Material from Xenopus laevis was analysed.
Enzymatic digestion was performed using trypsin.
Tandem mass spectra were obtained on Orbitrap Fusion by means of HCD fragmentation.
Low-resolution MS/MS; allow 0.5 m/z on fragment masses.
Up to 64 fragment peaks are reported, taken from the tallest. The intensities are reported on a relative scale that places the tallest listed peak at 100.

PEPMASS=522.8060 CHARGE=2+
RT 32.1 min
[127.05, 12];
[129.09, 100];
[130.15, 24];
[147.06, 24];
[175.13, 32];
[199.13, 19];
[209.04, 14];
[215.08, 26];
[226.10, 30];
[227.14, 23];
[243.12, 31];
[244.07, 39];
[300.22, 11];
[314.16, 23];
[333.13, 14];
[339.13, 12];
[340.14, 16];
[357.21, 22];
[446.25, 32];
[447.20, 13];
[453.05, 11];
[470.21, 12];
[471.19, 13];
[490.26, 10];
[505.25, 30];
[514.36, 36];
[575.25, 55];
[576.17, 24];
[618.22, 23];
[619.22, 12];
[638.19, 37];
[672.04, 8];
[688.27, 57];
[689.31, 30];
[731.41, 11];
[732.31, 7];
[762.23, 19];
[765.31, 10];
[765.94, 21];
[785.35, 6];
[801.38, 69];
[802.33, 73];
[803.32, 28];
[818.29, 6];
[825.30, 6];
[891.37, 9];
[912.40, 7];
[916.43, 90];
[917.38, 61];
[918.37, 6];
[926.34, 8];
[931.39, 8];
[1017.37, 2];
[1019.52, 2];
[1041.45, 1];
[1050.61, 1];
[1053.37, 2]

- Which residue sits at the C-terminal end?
  Arginine (R)

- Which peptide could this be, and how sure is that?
  1. KDLLELASR | 99%

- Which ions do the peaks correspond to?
  175.13 y1
333.13 y3
446.25 y4
575.25 y5
688.27 y6
801.38 y7
916.43 y8
244.07 b2
357.21 b3
470.21 b4
300.22 b5++
226.10 b2-H2O
339.13 b3-H2O
340.14 b3-NH3
765.31 b7-H2O
447.20 y4 isotope
576.17 y5 isotope
689.31 y6 isotope
917.38 y8 isotope